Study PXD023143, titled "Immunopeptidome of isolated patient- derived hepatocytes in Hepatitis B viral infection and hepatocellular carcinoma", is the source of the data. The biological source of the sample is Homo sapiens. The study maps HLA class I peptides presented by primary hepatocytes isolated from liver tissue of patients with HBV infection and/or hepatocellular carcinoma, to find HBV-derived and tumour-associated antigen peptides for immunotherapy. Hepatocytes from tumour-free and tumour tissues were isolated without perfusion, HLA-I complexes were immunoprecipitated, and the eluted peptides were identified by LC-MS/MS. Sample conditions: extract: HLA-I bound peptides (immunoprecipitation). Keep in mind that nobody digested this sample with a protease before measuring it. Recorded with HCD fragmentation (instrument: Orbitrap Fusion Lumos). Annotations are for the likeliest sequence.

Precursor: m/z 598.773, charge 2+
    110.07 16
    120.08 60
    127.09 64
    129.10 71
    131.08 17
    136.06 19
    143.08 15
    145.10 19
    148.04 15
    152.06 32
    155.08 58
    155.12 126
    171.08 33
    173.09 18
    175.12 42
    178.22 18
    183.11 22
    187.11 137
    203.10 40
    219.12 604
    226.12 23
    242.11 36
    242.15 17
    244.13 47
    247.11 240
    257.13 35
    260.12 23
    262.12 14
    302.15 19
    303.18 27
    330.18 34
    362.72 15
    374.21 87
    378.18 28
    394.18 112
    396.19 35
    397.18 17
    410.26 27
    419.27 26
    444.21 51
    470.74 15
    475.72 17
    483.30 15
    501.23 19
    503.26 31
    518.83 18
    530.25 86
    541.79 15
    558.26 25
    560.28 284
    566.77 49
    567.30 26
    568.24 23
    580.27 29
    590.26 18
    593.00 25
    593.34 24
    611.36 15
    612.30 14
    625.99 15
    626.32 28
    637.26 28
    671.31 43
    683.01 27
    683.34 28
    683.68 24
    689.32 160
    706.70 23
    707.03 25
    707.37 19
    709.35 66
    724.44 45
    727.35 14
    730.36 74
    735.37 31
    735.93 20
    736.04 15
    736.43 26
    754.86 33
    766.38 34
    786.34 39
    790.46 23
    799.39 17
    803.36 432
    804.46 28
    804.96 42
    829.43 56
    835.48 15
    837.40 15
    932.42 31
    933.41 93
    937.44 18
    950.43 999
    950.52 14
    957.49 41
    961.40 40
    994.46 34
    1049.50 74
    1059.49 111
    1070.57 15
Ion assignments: 175.12: y1 +R; 303.18: y2 +Q; 374.21: y3 +A; 503.26: y4 +E; 560.28: y5 +G; 689.32: y6 +E; 803.36: y7 +N; 950.43: y8 +F; 475.72: y8²⁺; 1049.50: y9 +V; 247.11: b2 +M[Oxidation]V; 394.18: b3 +F; 637.26: b5 +NE; 671.31: y6-H2O; 786.34: y7-NH3; 932.42: y8-H2O; 933.41: y8-NH3; 183.11: b2-CH4SO; 330.18: b3-CH4SO; 219.12: a2; 566.77: precursor-CH4SO²⁺; 590.26: precursor-NH3²⁺; 262.12: FN internal; 120.08: imm(F)
Top candidate: M[Oxidation]VFNEGEAQR (very strong, 99%)
Elemental formula: C49H77N15O18S; Theoretical neutral mass: 1195.5292 Da; Bonds covered: 9 of 9; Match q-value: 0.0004; Protein: Ribosome-binding protein 1 (RRBP1, Q9P2E9); Protein positions: 660-669; Precursor neutral mass: 1195.531 Da; Residues whose order the peaks leave open: none